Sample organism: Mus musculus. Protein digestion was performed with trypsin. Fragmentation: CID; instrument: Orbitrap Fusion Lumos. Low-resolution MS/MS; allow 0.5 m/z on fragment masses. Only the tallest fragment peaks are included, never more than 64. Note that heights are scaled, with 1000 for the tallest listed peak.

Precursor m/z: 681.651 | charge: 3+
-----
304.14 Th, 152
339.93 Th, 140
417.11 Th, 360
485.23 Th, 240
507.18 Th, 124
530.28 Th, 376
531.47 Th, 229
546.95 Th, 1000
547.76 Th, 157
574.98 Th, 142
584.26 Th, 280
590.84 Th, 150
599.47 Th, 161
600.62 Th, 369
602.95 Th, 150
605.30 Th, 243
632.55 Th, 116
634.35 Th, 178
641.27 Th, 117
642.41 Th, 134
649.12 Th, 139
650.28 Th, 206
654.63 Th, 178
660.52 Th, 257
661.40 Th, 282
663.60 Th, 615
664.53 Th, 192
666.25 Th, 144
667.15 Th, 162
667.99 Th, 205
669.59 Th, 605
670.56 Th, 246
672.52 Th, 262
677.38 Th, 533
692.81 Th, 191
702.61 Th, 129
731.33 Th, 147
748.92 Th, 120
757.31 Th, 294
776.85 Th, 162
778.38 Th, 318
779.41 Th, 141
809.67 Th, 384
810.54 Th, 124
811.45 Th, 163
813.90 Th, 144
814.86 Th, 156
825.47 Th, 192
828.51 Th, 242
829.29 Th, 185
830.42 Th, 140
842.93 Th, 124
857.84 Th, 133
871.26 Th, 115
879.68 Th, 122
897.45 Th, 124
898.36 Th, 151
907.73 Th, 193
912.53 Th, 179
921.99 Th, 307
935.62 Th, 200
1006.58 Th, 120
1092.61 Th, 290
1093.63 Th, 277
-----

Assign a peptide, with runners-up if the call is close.
NSWGSQWGENGYFLIER 0.99

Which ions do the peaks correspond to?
{"y2": 304.14, "y3": 417.11, "y4": 530.28, "y10++": 599.47, "y5": 677.38, "b13++": 757.31, "b14++": 813.90, "y14++": 828.51, "y7": 897.45}

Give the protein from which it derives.
Pro-cathepsin H (Ctsh, P49935), residues 299 to 315.

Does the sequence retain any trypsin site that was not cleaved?
Missed sites: 0.

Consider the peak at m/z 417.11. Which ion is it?
mz=417.11; ion=y3; description=the last 3 residues (IER), charge 1+

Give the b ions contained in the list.
b13 and b14.